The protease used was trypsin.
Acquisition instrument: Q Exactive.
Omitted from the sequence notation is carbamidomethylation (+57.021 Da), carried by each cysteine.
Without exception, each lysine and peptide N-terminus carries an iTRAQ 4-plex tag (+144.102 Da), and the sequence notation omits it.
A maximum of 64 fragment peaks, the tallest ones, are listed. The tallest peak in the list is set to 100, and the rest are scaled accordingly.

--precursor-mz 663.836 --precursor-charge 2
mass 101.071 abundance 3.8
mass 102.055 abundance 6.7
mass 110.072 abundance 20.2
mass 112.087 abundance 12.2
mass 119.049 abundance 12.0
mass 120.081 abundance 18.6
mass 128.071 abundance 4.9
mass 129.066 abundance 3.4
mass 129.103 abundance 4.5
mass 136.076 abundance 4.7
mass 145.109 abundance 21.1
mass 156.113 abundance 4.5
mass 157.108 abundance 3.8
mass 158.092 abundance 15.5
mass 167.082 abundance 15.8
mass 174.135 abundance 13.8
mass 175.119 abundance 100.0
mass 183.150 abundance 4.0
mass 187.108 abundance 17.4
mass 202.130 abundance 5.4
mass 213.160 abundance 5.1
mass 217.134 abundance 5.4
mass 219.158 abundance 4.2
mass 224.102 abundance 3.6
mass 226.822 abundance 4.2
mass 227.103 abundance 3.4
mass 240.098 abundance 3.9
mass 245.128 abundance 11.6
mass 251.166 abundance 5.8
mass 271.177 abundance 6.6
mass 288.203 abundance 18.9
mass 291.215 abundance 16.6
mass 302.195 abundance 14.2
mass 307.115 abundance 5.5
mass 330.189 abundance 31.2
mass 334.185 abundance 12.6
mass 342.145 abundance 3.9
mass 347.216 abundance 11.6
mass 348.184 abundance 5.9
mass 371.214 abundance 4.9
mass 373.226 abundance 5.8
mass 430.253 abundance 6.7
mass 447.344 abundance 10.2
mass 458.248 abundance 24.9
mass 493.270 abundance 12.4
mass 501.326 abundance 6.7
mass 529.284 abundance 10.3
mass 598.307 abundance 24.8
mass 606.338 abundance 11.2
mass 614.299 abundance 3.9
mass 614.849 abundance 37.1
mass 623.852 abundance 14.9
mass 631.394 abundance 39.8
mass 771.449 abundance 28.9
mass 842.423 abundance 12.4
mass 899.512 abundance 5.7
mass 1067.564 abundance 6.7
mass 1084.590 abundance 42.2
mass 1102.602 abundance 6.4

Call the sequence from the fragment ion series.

At charge 2+, a precursor m/z of 663.836 gives a neutral mass of 1325.657 Da.

y ladder (C-terminus first), start = water + proton (19.018):
y1 175.119: +156.101 = R
y2 288.203: +113.084 = L/I
y? 631.394: +343.191 = a stretch that the mass alone does not identify
Taking the last y ion from MH+ leaves 695.27 = a stretch that the mass alone does not identify

b ladder as read from the N-terminus, with a proton (1.007) as the base:
b1 202.130: +201.123 = G with the terminal +144.10
b2 330.189: +128.059 = Q
b3 458.248: +128.059 = Q
b4 529.284: +71.036 = A

Joining the ladders at b 529.284 and y 631.394: 166.99 = S(+79.97)

Combined: GQQAS(+79.97)[343.191]LR. These steps give only the mass of each gap. Leu and Ile weigh the same, so both are written L.

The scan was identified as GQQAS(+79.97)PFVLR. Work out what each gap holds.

343.191 = PFV (calculated 343.190)
The peptide's calculated mass is 1325.661 Da.

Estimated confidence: almost certain
Assigned peaks: y1 at 175.119, y5 at 631.394, parent-H3PO4^2 at 614.849, b2 at 330.189, y7-H3PO4 at 771.449, b3 at 458.248, b5-H3PO4 at 598.307, cleaved tag at 145.109, y2 at 288.203, imm. F at 120.081, y1-NH3 at 158.092, a2 at 302.195, a1 at 174.135, b7-H3PO4 at 842.423, imm. R-NH3 at 112.087, int PF at 245.128, b4 at 529.284, a3 at 430.253, y2-NH3 at 271.177, y8-H3PO4 at 899.512, int PF-CO at 217.134, b1 at 202.130, int VL at 213.160, imm. Q at 101.071, y1-H2O at 157.108